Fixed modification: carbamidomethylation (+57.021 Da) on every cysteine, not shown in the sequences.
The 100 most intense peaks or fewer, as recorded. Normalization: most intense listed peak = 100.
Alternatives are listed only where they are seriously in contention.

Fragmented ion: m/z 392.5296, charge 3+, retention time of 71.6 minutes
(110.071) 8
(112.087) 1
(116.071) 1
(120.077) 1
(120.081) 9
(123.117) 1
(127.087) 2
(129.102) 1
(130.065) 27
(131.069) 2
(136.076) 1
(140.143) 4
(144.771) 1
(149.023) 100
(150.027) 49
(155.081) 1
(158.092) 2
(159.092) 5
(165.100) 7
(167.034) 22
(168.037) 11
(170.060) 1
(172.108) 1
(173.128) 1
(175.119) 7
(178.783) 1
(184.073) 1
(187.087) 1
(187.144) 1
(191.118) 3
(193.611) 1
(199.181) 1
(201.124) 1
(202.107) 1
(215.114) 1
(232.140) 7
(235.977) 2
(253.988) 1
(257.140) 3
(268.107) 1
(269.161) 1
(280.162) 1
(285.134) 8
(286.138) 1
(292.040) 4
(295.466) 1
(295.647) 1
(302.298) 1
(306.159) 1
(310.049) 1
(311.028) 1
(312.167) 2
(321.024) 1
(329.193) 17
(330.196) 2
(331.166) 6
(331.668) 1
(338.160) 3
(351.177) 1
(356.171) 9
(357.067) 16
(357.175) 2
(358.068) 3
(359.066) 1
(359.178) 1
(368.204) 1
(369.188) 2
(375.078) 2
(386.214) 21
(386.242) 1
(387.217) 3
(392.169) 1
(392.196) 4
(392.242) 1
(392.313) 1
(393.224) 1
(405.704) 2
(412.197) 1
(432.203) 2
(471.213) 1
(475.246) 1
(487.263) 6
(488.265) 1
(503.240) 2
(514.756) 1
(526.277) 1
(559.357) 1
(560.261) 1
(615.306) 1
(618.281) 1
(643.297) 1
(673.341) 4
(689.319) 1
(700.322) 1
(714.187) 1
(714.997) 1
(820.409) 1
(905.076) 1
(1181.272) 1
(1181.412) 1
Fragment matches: 175.119 y1 +R, 232.140 y2 +G, 329.193 y3 +P, 165.100 y3++, 386.214 y4 +G, 193.611 y4++, 487.263 y5 +T, 673.341 y6 +W, 820.409 y7 +F, 356.171 b3 +AFH, 503.240 b4 +F, 689.319 b5 +W, 158.092 y1-NH3, 215.114 y2-NH3, 312.167 y3-NH3, 368.204 y4-H2O, 369.188 y4-NH3, 338.160 b3-H2O, 191.118 a2, 475.246 a4, 432.203 int(FHF), 471.213 int(HFW), 618.281 int(FHFW), 110.071 Imm-H, 112.087 Imm-R-NH3, 120.081 Imm-F, 159.092 Imm-W, 330.196 y3 13C, 357.175 b3 13C, 387.217 y4 13C, 488.265 y5 13C
Candidate: AFHFWTGPGR [confident, 99%]
PTMs: none; Monoisotopic mass: 1174.5672 Da; Precursor error: -0.2 ppm; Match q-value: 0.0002; Source protein: Cytoplasm protein (A0A0F7SK04); Protein positions: 431-440; Taxon: Phaffia rhodozyma; Measured neutral mass: 1174.567 Da

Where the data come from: Sample organism: Phaffia rhodozyma. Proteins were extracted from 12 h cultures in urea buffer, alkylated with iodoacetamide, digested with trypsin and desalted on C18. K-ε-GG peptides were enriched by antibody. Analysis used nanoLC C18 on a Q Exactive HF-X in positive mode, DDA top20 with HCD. Sample details: strain: CBS 6938; genotype: wild type; material: cells; time: 12 h culture; extract: K-ε-GG ubiquitin remnant peptide enrichment. Enzymatic digestion was performed using trypsin. The fragmentation method was HCD, and the measurements were made on Q Exactive HF-X.